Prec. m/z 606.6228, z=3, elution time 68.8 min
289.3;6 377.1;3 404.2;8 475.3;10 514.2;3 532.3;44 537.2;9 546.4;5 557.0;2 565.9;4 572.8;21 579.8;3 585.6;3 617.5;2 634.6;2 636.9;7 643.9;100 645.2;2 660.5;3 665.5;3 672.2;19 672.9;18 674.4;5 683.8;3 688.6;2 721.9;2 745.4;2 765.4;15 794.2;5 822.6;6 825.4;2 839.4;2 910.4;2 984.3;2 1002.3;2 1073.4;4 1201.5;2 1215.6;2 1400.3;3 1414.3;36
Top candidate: GIGYGPGGGSGAAAAAAGADGGR (prob. 0.90)
Modifications: none | Molecular formula: C74H116N26O28 | Share of listed intensity explained: 69% | Neutral mass: 1816.847 Da | Order not fixed by the main ion series: G1-A14
Ion assignments: y(3)+ 289.3; y(4)+ 404.2; y(5)+ 475.3; y(6)+ 532.3; b(14)++ 537.2; b(15)++ 572.8; b(17)++ 643.9; b(18)++ 672.2; y(8)+ 674.4; y(9)+ 745.4; b(20)++ 765.4; b(21)++ 794.2; b(22)++ 822.6; b(14)+ 1073.4; b(16)+ 1215.6

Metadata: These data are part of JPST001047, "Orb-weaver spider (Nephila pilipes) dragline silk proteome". Source species: Nephila pilipes. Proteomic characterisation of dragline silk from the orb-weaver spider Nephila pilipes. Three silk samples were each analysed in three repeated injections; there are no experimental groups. Digestion enzyme: trypsin. Data acquired on LTQ Orbitrap. Expect fragment mass errors of up to 0.5 m/z.